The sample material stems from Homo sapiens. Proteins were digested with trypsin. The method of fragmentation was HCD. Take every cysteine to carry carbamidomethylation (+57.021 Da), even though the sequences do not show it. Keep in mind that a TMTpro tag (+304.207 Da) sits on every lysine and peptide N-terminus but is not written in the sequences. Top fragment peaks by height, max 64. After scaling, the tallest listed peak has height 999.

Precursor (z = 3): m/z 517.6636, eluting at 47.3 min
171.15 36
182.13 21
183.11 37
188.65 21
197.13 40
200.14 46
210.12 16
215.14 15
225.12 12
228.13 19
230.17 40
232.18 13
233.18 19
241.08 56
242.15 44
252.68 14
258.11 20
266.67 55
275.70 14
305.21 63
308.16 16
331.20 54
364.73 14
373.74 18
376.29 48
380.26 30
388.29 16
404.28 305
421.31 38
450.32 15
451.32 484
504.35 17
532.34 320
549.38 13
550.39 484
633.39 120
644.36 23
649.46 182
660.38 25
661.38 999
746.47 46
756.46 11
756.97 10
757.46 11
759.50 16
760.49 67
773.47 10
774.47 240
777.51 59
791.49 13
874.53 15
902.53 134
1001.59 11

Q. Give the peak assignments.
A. 451.32 y(1) +K, 550.39 y(2) +V, 275.70 y(2)++, 649.46 y(3) +V, 777.51 y(4) +Q, 404.28 b(1) +V, 532.34 b(2) +Q, 661.38 b(3) +E, 774.47 b(4) +I, 902.53 b(5) +Q, 1001.59 b(6) +V, 759.50 y(4)-H2O, 760.49 y(4)-NH3, 644.36 b(3)-NH3, 756.46 b(4)-H2O, 376.29 a(1), 504.35 a(2), 633.39 a(3), 746.47 a(4), 874.53 a(5), 200.14 internal-QV-CO, 228.13 internal-QV, 242.15 internal-IQ, 258.11 internal-QE, 305.21 cleaved tag

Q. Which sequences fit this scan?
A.
  VQEIQVVK [99%]

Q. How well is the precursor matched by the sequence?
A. From the calculated m/z, 517.6636, an error of +0.1 ppm follows.

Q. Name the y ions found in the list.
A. y1, y2, y3 and y4.

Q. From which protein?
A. Large ribosomal subunit protein bL19m (MRPL19, P49406), residues 171 to 178.